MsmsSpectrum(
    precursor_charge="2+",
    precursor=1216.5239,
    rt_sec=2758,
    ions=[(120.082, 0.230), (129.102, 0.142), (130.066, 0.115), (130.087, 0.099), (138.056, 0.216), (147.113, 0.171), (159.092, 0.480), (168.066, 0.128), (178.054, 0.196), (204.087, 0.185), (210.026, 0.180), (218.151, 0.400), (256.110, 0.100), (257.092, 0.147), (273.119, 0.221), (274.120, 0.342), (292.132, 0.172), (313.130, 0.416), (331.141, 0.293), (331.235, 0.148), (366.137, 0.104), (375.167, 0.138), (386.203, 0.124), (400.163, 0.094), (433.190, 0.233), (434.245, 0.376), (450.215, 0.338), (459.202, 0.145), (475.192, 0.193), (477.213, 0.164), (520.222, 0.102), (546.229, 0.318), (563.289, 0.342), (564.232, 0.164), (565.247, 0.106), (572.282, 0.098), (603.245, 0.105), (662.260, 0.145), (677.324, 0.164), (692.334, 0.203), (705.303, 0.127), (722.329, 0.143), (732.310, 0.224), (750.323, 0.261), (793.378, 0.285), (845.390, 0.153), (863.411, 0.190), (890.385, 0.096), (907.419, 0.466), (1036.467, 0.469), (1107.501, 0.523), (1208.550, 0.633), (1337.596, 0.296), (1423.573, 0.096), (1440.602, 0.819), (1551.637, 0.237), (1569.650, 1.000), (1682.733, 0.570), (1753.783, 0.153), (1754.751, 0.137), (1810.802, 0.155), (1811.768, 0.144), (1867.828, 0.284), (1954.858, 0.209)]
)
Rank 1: WSGFSGGAIECETAENTEECIAK
ID confidence: 99%
Mods: none
Chemical formula: C102H154N26O39S2
Calculated monoisotopic mass: 2431.0308 Da
Bonds covered: 21 of 22
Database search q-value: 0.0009
Protein match: Serotransferrin (TF, Q29443)
Location: 380-402
Observed mass: 2431.033 Da
Residues whose order the peaks leave open: W1-S2
Labelled peaks: y1 (147.11); y2 (218.15); y3 (331.24); y4 (434.25); y5 (563.29); y6 (692.33); y7 (793.38); y8 (907.42); y9 (1036.47); y10 (1107.50); y11 (1208.55); y12 (1337.60); y13 (1440.60); y14 (1569.65); y15 (1682.73); y16 (1753.78); y17 (1810.80); y18 (1867.83); y19 (1954.86); b2 (274.12); b3 (331.14); b5 (565.25); b8 (750.32); b9 (863.41); y1-H2O (129.10); y1-NH3 (130.09); y8-NH3 (890.39); y13-NH3 (1423.57); y14-H2O (1551.64); b2-H2O (256.11); b3-H2O (313.13); b8-H2O (732.31); b9-H2O (845.39); a8 (722.33); int SGGA (273.12); int SGF (292.13); immonium F (120.08); immonium W (159.09)

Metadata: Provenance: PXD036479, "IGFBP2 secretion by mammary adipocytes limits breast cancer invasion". Sample source (organism): Homo sapiens. Conditions of this sample: material: conditioned medium; extract: GFP-trap immunoprecipitation after DTBP cross-linking. Proteins were proteolysed with trypsin. MS/MS on Q Exactive HF, fragmentation by HCD.